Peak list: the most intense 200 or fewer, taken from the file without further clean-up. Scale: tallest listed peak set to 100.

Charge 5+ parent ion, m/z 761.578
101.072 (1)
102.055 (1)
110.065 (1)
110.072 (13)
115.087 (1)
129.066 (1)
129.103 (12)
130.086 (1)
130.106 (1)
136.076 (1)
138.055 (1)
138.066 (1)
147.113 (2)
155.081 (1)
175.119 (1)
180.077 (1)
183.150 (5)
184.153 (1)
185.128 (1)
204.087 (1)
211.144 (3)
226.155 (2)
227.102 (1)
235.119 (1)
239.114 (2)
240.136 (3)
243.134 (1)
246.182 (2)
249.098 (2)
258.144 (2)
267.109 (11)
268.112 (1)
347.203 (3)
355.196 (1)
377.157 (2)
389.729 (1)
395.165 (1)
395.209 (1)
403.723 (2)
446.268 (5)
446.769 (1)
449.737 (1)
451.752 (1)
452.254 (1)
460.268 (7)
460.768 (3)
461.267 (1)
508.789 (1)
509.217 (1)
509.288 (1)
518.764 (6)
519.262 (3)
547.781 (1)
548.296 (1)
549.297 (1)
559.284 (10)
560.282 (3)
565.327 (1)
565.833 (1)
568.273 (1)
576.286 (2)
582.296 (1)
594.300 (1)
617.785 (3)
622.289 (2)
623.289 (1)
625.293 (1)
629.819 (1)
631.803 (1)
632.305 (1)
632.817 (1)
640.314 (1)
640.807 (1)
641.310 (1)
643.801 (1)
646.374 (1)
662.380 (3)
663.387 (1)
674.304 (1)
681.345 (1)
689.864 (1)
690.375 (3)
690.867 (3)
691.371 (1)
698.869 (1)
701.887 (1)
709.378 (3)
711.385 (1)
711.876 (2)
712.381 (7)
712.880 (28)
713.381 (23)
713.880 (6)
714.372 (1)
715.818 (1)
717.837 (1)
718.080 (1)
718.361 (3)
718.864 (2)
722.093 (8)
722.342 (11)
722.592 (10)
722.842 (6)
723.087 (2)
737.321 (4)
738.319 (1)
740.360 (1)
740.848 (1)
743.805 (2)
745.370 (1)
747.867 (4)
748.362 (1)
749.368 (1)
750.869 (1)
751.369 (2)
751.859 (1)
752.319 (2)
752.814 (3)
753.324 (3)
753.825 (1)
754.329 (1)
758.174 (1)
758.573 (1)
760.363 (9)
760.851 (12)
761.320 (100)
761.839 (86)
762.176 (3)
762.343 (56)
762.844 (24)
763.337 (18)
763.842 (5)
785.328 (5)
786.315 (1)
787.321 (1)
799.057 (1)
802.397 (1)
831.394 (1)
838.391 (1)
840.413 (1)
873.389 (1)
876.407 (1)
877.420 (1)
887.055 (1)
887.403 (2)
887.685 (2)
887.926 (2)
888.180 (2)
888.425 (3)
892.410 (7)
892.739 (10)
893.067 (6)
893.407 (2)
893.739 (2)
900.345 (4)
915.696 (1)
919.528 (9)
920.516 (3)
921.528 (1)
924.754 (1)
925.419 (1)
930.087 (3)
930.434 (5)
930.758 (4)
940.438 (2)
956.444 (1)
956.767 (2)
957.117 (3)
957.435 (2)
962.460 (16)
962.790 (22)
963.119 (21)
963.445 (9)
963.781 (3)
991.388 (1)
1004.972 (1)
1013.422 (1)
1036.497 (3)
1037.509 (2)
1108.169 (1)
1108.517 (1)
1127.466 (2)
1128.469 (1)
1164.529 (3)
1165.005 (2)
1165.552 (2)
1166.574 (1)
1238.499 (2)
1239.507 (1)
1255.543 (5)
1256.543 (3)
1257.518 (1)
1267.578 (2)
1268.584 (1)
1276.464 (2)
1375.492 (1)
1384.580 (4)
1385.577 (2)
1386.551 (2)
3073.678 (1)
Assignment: KEPKPEPLPLGSQQEHEQSGQNTVEPHKDPDATR (fairly confident)
Modifications: none | Theoretical neutral mass: 3802.8511 Da | Explained intensity: 23% | Protein match: Zinc finger protein 592 (ZNF592, Q92610) | Location: 203-236 | Taxon: Homo sapiens
Fragment matches: y26+++ iso1 (962.790); y26+++ iso2 (963.119); y26+++ (962.460); Imm-H (110.072); y24+++ iso1 (892.739); y5 (559.284); y26+++ iso3 (963.445); b8 (919.528); b8++ (460.268); y24+++ (892.410); y9++ (518.764); y24+++ iso2 (893.067); y3 (347.203); b2-H2O (240.136); b8++ iso1 (460.768); b6 (709.378); y9 (1036.497); y9++ iso1 (519.262); y25+++ (930.087); y5 iso1 (560.282); int. PKPEPL (662.380); int. QEH-H2O (377.157); y24+++ iso3 (893.407); y17++ (940.438); b2 (258.144); b7++ (403.723); y10 (1165.552); y9 iso1 (1037.509); b3 (355.196); b10++ (565.327); y23+++ (873.389); y7 (802.397); prec-NH3^5 (758.174); int. QEH (395.165); b8-NH3++ iso1 (452.254); b8++ iso2 (461.267); b8-NH3++ (451.752); y1 (175.119); y18++ (1004.972); int. PKPEPL iso1 (663.387); Imm-Q (101.072); b9++ (508.789); y16++ (876.407); y6 (674.304); y13++ (740.360); b10++ iso1 (565.833); Imm-E (102.055); y11++ (632.817); b9++ iso1 (509.288); b7-NH3++ (395.209)

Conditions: Species: Homo sapiens. Subcellular fractionation (cytosol, nucleus, chromatin); SILAC light/medium/heavy mixed 1:1:1; methanol/chloroform precipitation; Lys-C/trypsin digestion; peptide fractionation into 12 fractions; EASY nLC-II C18 100 min gradient; Q Exactive top-10 HCD DDA. Conditions of this sample: material: cultured cells; method: SILAC triplex (light, medium, heavy), Q Exactive HCD DDA; mixed cell types: embryonic stem cells, embryonic stem cell-derived MSC, bone marrow-derived MSC; extract: chromatin-bound protein fraction; fraction: 3. Protein digestion was performed with trypsin. Fragmentation mode: HCD.